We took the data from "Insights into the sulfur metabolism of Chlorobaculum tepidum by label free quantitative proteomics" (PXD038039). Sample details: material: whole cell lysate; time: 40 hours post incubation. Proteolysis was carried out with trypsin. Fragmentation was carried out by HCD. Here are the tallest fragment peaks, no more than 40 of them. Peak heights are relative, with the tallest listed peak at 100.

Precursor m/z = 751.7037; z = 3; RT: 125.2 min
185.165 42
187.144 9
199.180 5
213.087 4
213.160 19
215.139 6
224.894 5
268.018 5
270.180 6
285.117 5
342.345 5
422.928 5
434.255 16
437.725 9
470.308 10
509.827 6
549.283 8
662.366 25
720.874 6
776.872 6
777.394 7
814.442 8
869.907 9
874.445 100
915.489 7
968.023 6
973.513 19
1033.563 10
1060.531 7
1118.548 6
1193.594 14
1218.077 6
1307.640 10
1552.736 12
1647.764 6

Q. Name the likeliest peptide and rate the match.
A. IVGSASWGSTNGYVPDLDKMR
Confidence: very high

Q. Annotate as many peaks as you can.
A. y3 at 434.255, y4 at 549.283, y5 at 662.366, y6 at 777.394, y7 at 874.445, y7^2 at 437.725, y8 at 973.513, y10 at 1193.594, y11 at 1307.640, y14 at 1552.736, y14^2 at 776.872, y15^2 at 869.907, b2 at 213.160, b3 at 270.180, y9-H2O at 1118.548, a2 at 185.165, int PD at 213.087

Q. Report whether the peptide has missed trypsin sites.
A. Number missed: 1, directly after K19.

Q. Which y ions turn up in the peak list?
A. y3, y4, y5, y6, y7, y8, y10, y11, y14 and y15.